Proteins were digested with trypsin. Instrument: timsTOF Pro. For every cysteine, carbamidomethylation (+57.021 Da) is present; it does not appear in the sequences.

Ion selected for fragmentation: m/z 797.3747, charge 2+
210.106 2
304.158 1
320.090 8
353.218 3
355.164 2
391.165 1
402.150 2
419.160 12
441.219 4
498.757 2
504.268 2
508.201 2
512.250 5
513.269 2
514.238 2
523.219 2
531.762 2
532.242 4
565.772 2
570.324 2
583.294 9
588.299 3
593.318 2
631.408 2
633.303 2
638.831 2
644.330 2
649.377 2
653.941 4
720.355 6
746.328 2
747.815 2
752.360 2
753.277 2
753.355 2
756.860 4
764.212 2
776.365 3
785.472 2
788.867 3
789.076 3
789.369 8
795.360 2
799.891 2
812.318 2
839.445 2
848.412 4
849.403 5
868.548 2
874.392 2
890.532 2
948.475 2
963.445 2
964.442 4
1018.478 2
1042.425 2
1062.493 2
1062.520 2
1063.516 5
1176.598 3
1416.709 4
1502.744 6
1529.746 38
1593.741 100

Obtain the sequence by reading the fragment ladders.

Neutral mass 1592.735 Da (precursor m/z 797.3747, 2+).

With water plus a proton (19.018) as the starting point, the y ladder from the C-terminus reads:
y2 304.158: +285.140 = a gap that could be E + R, or V + W
y3 441.219: +137.061 = H
y4 512.250: +71.031 = A
y5 583.294: +71.044 = A
y6 720.355: +137.061 = H
y7 848.412: +128.057 = Q
y8 963.445: +115.033 = D
y9 1062.520: +99.075 = V
From the final y ion to the full peptide (MH+): 531.22 = an unread stretch

Reading from the N-terminal end, the b series starts at a proton (1.007):
b? 320.090: +319.083 = an unread stretch
b? 419.160: +99.070 = V
b? 532.242: +113.082 = L/I
b? 746.328: +214.086 = a gap that could be D + V
b? 874.392: +128.064 = Q

Putting the steps together: <319.083>VLVDQHAAH<285.140>. This is not a full sequence. L stands for leucine or isoleucine, which have the same mass.

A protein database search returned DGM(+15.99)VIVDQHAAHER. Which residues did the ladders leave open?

DGM(+15.99) weighs 319.084, for the gap of 319.083.
ER weighs 285.144, for the gap of 285.140.
Whole peptide: calculated 1592.737 Da, measured 1592.735.

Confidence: 0.99
Fragment assignments: y2 +ER 304.158, y3 +H 441.219, y4 +A 512.250, y5 +A 583.294, y6 +H 720.355, y7 +Q 848.412, y8 +D 963.445, y9 +V 1062.520, y9 2+ 531.762, y10 2+ +I 588.299, b3 +DGM(+15.99) 320.090, b4 +V 419.160, b5 +I 532.242, b7 +VD 746.328, b8 +Q 874.392, b5-H2O 514.238, a4 391.165, parent-NH3 2+ 788.867, parent 1593.741